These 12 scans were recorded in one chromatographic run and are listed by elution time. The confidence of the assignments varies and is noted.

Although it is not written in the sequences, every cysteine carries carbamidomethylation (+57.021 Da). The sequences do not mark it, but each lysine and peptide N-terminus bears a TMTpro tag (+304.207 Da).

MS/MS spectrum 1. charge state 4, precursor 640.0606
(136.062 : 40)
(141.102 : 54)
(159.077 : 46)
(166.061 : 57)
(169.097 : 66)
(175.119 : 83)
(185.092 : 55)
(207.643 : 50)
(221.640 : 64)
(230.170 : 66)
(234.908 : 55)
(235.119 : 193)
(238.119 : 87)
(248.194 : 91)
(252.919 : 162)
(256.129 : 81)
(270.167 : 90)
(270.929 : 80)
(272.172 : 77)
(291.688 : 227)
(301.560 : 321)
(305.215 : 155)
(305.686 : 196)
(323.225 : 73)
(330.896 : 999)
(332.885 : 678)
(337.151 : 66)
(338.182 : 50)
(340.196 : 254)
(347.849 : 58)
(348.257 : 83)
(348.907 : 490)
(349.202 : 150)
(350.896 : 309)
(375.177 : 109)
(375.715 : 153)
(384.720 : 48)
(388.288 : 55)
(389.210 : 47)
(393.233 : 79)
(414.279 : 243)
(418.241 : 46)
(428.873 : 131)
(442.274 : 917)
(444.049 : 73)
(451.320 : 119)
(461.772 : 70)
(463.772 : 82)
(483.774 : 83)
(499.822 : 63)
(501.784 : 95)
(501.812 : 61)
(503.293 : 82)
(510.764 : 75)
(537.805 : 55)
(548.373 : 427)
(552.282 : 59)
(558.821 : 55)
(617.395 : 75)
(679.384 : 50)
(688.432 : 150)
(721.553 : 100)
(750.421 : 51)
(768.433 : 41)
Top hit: HPASAQSTPSST[Phospho]PHAS[Phospho]PK via the M+1 peak
Match confidence: fair
Lower-ranked matches: HPASAQST[Phospho]PSSTPHAS[Phospho]PK via the M+1 peak, speculative
Labelled peaks under the best match:
442.274,b(1)
548.373,y(2)
340.196,b(4)-18^2
414.279,a(1)
305.686,b(3)^2
305.215,intact tag
375.715,b(5)-18^2
688.432,y(4)-98
349.202,b(4)^2
451.320,y(1)
270.167,b(2)^2
238.119,PAS-18 internal
256.129,PAS internal
510.764,y(6)^2
617.395,y(3)-98
461.772,y(6)-98^2
221.640,b(1)^2
552.282,y(7)-98^2
750.421,b(5)-18
679.384,b(4)-18
384.720,b(5)^2
768.433,b(5)

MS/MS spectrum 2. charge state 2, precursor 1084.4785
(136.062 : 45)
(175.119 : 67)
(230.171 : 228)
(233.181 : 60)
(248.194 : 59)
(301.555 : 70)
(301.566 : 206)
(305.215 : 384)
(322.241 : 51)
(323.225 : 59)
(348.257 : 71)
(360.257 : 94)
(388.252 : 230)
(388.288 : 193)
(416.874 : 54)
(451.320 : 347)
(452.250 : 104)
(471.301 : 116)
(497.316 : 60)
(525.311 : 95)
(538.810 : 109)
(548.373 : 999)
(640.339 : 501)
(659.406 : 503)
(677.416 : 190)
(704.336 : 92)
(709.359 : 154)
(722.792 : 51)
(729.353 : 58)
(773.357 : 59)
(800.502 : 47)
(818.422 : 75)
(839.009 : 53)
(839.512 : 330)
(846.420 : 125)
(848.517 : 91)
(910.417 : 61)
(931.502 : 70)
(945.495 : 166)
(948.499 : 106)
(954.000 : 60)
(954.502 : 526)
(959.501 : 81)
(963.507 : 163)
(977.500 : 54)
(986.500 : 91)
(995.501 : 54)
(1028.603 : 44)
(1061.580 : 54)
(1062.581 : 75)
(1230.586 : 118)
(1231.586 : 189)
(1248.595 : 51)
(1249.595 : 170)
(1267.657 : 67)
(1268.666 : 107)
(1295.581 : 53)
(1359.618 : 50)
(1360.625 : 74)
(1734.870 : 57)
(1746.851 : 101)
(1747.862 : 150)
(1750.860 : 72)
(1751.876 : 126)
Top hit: M[Oxidation]HDS[Phospho]HLS[Phospho]SDEPK via the M+1 peak
Match confidence: tentative
Lower-ranked matches: M[Oxidation]HDS[Phospho]HLSS[Phospho]DEPK via the M+1 peak, tentative
Protein match: Excitatory amino acid transporter 2 (Slc1a2, P43006)
Labelled peaks under the best match:
548.373,y(2)
659.406,y(3)-18
640.339,b(3)-64
305.215,intact tag
451.320,y(1)
677.416,y(3)
948.499,y(6)-98
452.250,b(1)
525.311,b(2)-64
704.336,b(3)
1062.581,y(7)-98 iso1
910.417,b(5)-98
773.357,b(4)-98
1061.580,y(7)-98

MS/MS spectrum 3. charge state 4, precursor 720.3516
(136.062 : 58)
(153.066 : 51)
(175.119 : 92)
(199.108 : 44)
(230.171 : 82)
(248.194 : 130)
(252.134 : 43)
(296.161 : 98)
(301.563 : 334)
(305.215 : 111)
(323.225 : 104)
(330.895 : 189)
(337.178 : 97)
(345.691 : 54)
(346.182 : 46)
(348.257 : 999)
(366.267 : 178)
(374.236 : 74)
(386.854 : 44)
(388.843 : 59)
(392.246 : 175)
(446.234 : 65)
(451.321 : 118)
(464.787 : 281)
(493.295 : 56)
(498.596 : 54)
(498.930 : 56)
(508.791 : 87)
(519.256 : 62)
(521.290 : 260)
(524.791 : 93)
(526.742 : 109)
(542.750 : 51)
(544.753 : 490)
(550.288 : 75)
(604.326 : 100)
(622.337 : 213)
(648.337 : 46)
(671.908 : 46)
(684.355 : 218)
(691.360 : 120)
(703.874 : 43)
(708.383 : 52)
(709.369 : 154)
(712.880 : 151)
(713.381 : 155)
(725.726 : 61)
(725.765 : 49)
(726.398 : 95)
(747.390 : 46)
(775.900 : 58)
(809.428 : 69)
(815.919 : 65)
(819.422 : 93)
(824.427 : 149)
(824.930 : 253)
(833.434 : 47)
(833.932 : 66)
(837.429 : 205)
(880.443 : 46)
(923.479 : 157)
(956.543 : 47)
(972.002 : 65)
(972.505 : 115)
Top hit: SETSQPPTPGS[Phospho]PSHSPLHSGPRPR via the M+1 peak
Match confidence: tentative
Lower-ranked matches: SETSQPPTPGSPSHS[Phospho]PLHSGPRPR via the M+1 peak, speculative; SETSQPPTPGSPS[Phospho]HSPLHSGPRPR via the M+1 peak, speculative
Protein match: Tau-tubulin kinase 1 (Ttbk1, Q6PCN3)
Labelled peaks under the best match:
521.290,b(2)
824.930,y(16)-98^2 iso1
622.337,b(3)
837.429,b(5)
392.246,b(1)
923.479,y(18)-98^2
713.381,y(13)^2 iso1
709.369,b(4)
712.880,y(13)^2
824.427,y(16)-98^2
691.360,b(4)-18
972.505,y(19)-98^2 iso1
305.215,intact tag
604.326,b(3)-18
296.161,PPT internal
819.422,b(5)-18
175.119,y(1)
508.791,y(9)^2
809.428,a(5)
972.002,y(19)-98^2
775.900,y(15)-98^2
493.295,a(2)
747.390,y(14)-98^2
703.874,y(13)-18^2

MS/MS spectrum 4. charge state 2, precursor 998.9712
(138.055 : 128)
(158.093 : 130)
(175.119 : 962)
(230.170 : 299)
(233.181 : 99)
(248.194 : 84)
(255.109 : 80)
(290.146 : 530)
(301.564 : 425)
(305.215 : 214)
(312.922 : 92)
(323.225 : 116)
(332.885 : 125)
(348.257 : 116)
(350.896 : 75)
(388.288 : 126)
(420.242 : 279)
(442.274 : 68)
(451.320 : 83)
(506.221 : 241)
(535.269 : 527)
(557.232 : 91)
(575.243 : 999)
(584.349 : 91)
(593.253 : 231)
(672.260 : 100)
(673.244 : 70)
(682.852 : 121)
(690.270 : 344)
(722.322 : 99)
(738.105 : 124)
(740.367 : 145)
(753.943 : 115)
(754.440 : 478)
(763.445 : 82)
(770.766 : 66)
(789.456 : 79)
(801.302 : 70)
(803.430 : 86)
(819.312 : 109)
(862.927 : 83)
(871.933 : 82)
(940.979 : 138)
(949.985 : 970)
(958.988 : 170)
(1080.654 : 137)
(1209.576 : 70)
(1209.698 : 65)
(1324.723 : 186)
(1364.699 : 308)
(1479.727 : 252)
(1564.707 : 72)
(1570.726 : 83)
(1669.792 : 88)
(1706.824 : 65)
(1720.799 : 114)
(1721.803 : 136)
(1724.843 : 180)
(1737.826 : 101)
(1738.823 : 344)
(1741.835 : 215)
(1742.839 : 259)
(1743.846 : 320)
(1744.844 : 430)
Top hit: DDLKEDS[Phospho]SEDR
Match confidence: good
Chemical formula: C66[13C]14H132N17[15N]4O35P
Mass error: -0.2 ppm
Matched intensity: 52%
Protein match: Brevican core protein (Bcan, Q61361)
Peptide ends: one end was not made by the enzyme
Labelled peaks:
575.243,y(5)-98
949.985,parent-98^2
175.119,y(1)
290.146,y(2)
535.269,b(2)
690.270,y(6)-98
1364.699,y(9)-98
420.242,b(1)
1479.727,y(10)-98
506.221,y(4)
305.215,intact tag
1324.723,b(6)
1724.843,b(10)-98
740.367,y(10)-98^2
1080.654,b(4)
158.093,y(1)-17
682.852,y(9)-98^2
819.312,y(7)-98
862.927,b(10)-98^2
1209.698,b(5)

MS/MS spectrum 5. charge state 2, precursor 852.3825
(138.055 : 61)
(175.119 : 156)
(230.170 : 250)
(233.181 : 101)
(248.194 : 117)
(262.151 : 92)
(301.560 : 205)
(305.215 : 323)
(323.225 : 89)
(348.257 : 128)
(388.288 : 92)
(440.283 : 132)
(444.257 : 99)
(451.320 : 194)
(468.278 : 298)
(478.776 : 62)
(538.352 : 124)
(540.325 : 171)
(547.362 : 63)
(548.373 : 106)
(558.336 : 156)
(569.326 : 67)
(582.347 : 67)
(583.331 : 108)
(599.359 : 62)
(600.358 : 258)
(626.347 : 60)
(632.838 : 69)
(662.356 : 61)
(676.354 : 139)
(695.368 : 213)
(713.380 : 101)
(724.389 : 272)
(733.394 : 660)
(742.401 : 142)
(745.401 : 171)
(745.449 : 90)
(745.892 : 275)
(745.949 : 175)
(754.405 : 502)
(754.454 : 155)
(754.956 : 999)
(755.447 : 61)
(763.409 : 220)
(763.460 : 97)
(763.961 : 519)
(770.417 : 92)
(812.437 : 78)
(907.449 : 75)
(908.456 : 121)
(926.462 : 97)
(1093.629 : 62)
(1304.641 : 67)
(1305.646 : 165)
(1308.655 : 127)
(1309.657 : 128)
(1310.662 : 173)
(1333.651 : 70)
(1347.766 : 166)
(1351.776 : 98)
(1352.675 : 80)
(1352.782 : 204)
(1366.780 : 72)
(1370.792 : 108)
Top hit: YTGS[Phospho]PDS[Phospho]LRSR via the M+1 peak
Match confidence: fair
Lower-ranked matches: YTGS[Phospho]PDSLRS[Phospho]R via the M+1 peak, speculative
Labelled peaks under the best match:
305.215,intact tag
468.278,b(1)
600.358,y(5)-98
695.368,b(4)-98
175.119,y(1)
440.283,a(1)
908.456,b(6)-98 iso1
262.151,y(2)
812.437,y(7)-98
907.449,b(6)-98
569.326,b(2)
626.347,b(3)

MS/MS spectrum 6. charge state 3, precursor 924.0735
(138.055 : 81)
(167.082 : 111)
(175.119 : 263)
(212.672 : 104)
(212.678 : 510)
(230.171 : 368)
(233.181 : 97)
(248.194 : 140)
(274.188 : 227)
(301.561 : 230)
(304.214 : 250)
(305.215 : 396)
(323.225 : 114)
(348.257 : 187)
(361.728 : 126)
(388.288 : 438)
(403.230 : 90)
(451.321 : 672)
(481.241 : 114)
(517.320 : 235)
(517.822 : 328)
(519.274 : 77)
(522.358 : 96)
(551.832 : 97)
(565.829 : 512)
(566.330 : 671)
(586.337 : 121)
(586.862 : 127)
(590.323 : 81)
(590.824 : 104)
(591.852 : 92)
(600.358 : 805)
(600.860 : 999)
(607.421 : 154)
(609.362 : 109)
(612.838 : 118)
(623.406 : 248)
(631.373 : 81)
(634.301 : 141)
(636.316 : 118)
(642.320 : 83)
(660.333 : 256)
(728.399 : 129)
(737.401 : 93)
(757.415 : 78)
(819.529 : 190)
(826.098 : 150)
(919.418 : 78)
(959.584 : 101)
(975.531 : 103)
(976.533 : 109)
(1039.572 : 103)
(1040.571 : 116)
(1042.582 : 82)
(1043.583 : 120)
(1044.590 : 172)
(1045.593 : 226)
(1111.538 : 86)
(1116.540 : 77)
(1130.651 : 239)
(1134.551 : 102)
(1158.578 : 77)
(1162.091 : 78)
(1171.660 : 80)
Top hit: TDDVS[Phospho]EKT[Phospho]S[Phospho]LADQEEVR
Match confidence: speculative
Labelled peaks:
305.215,intact tag
175.119,y(1)
660.333,y(5)
274.188,y(2)
636.316,b(3)
403.230,y(3)
642.320,y(5)-18

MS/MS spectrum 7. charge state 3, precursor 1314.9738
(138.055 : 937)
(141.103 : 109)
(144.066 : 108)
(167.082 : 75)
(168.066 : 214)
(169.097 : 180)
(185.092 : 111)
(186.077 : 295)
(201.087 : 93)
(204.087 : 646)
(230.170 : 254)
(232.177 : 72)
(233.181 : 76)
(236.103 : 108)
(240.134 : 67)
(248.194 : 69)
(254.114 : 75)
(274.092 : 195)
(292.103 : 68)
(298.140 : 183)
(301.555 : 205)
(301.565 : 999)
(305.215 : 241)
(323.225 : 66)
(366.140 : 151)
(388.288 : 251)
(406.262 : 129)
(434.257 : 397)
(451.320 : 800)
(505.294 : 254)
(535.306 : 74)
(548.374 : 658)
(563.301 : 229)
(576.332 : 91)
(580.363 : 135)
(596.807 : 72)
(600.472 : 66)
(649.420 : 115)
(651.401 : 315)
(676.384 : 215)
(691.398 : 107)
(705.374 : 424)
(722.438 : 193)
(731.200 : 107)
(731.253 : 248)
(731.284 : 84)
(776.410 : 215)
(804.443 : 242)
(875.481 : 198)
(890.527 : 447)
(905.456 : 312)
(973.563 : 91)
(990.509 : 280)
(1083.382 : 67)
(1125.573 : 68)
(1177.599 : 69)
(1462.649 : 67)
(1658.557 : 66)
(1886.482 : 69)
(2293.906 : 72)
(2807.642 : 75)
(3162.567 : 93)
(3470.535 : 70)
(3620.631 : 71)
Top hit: EELQAN[Deamidated]GS[Phospho]APAADKEEPAS[Phospho]GSAATPAAAEK via the M+1 peak
Match confidence: fair
Lower-ranked matches: EELQANGS[Phospho]APAADKEEPASGSAAT[Phospho]PAAAEK via the M+2 peak, speculative
Protein match: Myristoylated alanine-rich C-kinase substrate (Marcks, P26645)
Labelled peaks under the best match:
451.320,y(1)
890.527,y(6)
434.257,b(1)
651.401,y(3)
990.509,b(6)
804.443,b(4)
305.215,intact tag
563.301,b(2)
676.384,b(3)
875.481,b(5)
722.438,y(4)
298.140,EPA internal
580.363,y(2)
406.262,a(1)
691.398,KEE internal
973.563,y(7)-18
535.306,a(2)
240.134,APA internal

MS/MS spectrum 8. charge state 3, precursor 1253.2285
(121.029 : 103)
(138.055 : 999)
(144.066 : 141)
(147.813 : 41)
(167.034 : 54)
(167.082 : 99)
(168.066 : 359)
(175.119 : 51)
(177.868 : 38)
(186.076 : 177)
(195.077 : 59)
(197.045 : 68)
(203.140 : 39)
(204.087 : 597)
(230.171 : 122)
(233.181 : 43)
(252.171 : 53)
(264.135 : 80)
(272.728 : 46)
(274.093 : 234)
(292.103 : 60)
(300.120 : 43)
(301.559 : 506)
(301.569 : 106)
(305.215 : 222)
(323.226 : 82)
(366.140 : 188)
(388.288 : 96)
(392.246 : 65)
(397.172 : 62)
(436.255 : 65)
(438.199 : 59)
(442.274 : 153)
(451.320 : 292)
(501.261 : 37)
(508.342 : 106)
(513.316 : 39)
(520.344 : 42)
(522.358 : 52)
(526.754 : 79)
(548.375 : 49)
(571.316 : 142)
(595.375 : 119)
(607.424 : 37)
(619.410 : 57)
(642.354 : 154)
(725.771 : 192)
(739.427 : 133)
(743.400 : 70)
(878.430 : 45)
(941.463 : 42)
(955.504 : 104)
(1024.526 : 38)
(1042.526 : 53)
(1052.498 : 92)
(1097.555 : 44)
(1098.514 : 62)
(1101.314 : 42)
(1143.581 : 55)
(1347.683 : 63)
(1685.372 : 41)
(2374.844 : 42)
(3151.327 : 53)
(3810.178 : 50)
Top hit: HEATS[Phospho]EEILS[Phospho]PPSDSGGPDGSVTSSEGSSGK via the M+1 peak
Match confidence: fair
Labelled peaks:
451.320,y(1)
305.215,intact tag
642.354,b(3)
442.274,b(1)
571.316,b(2)
739.427,y(5)
595.375,y(3)
508.342,y(2)
955.504,y(7)
743.400,b(4)
1098.514,y(21)^2
397.172,PPSD internal
1143.581,y(9)
1042.526,y(8)
300.120,PSD internal
941.463,b(6)-98
1024.526,y(8)-18

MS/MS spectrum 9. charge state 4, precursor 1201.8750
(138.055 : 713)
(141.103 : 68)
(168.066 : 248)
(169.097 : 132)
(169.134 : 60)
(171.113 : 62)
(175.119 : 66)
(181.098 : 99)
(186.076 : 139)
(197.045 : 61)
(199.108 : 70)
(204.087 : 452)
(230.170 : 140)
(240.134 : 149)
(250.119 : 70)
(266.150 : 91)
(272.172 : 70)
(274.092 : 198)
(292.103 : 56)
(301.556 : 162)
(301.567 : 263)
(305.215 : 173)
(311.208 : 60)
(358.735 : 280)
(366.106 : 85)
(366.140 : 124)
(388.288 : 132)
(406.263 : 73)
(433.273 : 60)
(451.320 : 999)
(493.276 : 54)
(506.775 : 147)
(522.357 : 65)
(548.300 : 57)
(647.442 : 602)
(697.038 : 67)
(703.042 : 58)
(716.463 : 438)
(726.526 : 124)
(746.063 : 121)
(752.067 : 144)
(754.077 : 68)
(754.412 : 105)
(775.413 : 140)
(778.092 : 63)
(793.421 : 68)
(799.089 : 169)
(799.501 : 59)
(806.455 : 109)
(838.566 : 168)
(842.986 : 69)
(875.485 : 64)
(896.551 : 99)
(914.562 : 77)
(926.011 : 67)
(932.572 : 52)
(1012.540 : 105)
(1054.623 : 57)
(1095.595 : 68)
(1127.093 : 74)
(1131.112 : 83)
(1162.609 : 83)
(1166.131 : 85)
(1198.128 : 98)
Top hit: TKPM[Oxidation]ASVSNAHTSSTQAAPAAVTAPTLSSNQGTPTS[Phospho]PVK via the M+2 peak
Match confidence: good
Chemical formula: C183[13C]21H341N50[15N]6O71PS
Matched intensity: 43%
Protein match: Protein phosphatase 1 regulatory subunit 12A (Ppp1r12a, Q9DBR7)
Labelled peaks:
451.320,y(1)
647.442,y(3)
716.463,y(4)-98
358.735,y(4)-98^2
305.215,intact tag
799.089,b(18)^3
838.566,b(2)
240.134,AAP internal
506.775,y(6)^2
775.413,b(17)^3
806.455,b(10)^2
1012.540,y(6)
1198.128,b(18)^2
366.106,PTS[Phospho] internal
1162.609,b(17)^2
914.562,y(6)-98
1127.093,b(16)^2
406.263,b(1)

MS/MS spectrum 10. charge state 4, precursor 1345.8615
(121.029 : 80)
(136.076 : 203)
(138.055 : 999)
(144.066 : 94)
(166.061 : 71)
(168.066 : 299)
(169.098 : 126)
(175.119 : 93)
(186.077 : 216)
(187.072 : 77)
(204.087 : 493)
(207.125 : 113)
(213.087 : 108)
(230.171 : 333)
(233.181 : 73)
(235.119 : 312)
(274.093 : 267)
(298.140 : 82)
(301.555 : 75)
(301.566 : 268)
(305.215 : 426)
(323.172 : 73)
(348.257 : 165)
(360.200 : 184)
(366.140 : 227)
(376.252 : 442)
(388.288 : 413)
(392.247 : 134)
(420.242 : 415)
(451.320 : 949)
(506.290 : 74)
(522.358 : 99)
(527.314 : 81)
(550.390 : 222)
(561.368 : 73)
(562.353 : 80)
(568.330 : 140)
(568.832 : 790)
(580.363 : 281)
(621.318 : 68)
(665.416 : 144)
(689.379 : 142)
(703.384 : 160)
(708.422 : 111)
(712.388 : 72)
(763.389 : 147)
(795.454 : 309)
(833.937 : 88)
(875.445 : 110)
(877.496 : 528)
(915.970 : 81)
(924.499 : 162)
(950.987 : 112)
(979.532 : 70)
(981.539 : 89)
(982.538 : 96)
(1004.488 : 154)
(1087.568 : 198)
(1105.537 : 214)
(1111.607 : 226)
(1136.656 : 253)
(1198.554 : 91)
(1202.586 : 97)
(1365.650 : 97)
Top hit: DSGGKT[Phospho]PGDFNYAYQKPENAAGS[Phospho]PDEEDYDYESQEK via the M+2 peak
Match confidence: fair
Lower-ranked matches: DSGGKT[Phospho]PGDFNYAY[Phospho]QKPENAAGSPDEEDYDYESQEK via the M+2 peak, speculative
Protein match: Microtubule-associated protein 1B (Map1b, P14873)
Labelled peaks under the best match:
451.320,y(1)
568.832,b(6)-98^2
305.215,intact tag
420.242,b(1)
795.454,y(4)
580.363,y(2)
1136.656,b(6)-98
136.076,Imm-Y
1087.568,y(6)
924.499,y(5)
703.384,b(9)-98^2
392.247,a(1)
950.987,b(13)-98^2
708.422,y(3)
1202.586,y(7)
1365.650,y(8)
833.937,b(11)-98^2
527.314,b(5)^2
562.353,y(2)-18
621.318,b(4)

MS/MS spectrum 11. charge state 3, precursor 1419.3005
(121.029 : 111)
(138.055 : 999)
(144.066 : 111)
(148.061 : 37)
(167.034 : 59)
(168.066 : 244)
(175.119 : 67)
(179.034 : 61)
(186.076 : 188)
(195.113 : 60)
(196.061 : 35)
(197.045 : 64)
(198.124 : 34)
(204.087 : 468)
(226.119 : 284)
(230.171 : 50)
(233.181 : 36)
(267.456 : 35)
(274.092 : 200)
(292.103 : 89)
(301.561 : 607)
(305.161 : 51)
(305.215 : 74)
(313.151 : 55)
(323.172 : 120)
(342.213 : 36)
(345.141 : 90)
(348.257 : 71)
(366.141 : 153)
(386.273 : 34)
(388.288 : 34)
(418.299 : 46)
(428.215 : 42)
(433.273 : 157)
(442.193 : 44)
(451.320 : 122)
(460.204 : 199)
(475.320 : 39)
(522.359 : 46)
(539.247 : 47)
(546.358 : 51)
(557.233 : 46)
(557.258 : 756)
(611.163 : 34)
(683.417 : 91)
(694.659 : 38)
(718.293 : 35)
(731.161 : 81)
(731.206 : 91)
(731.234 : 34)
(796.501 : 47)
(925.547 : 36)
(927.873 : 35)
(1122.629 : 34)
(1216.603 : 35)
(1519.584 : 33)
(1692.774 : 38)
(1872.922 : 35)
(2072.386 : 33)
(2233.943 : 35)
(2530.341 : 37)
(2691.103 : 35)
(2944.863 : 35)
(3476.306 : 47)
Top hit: QLHIEGAS[Phospho]LELS[Phospho]DDDTESKTSDVN[Deamidated]DTQPPQSE via the M+1 peak
Match confidence: speculative
Lower-ranked matches: QLHIEGAS[Phospho]LELSDDDTESKTS[Phospho]DVNDTQPPQSE via the M+2 peak, speculative; QLHIEGAS[Phospho]LELSDDDTES[Phospho]KTSDVNDTQPPQSE via the M+2 peak, speculative; QLHIEGAS[Phospho]LELS[Phospho]DDDTESKTSDVNDTQPPQSE via the M+2 peak, speculative
Labelled peaks under the best match:
557.258,y(5)
460.204,y(4)
433.273,b(1)
323.172,QPP internal
683.417,b(3)
345.141,y(3)-18
305.215,intact tag
313.151,PQS internal
546.358,b(2)
796.501,b(4)
539.247,y(5)-18
442.193,y(4)-18
148.061,y(1)
342.213,b(3)^2
925.547,b(5)
1122.629,b(8)-98

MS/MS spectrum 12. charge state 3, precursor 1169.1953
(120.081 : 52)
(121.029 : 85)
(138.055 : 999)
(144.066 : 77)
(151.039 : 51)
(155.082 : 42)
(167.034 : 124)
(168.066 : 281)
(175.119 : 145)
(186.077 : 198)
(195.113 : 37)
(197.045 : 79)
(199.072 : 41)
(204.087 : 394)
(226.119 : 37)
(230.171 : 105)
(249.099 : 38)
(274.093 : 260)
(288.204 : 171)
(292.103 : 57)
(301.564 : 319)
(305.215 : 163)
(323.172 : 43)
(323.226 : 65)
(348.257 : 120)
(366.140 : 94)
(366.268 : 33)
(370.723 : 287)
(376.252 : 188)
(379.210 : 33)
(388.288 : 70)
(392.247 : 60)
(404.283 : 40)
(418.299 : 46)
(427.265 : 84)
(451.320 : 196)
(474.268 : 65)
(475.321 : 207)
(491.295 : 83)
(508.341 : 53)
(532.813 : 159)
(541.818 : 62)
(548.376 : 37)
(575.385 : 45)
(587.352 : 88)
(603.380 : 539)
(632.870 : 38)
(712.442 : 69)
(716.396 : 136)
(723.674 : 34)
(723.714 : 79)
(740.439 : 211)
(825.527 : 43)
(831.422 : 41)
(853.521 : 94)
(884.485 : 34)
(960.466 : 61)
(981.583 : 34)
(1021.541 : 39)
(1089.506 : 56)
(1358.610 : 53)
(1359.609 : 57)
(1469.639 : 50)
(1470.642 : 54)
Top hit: AVQHLQTIS[Phospho]NLSEN[Deamidated]QAS[Phospho]EEEDELGELR via the M+1 peak
Match confidence: speculative
Lower-ranked matches: AVQHLQTIS[Phospho]N[Deamidated]LSENQAS[Phospho]EEEDELGELR via the M+1 peak, speculative; AVQHLQTIS[Phospho]NLSENQ[Deamidated]AS[Phospho]EEEDELGELR via the M+1 peak, speculative; AVQHLQT[Phospho]ISNLSENQAS[Phospho]EEEDELGELR via the M+2 peak, speculative
Labelled peaks under the best match:
603.380,b(3)
370.723,b(4)^2
740.439,b(4)
475.321,b(2)
376.252,b(1)
288.204,y(2)
305.215,intact tag
532.813,b(7)-18^2
175.119,y(1)
716.396,y(6)
348.257,a(1)
853.521,b(5)
587.352,y(5)
427.265,b(5)^2
491.295,b(6)^2
712.442,a(4)
474.268,y(4)
541.818,b(7)^2
960.466,y(8)
1359.609,y(12)-98 iso1
1089.506,y(9)
1358.610,y(12)-98
575.385,a(3)
825.527,a(5)
831.422,y(7)
632.870,b(9)-98^2
981.583,b(6)
379.210,QHL internal

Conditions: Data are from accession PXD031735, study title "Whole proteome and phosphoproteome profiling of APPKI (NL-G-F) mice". Derived from Mus musculus. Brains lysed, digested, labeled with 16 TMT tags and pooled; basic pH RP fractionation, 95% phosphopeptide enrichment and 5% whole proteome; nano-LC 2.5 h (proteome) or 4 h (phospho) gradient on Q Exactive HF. Sample conditions: material: brain. Peptides were produced with trypsin as the protease. The fragmentation method was HCD, and the measurements were made on Q Exactive HF.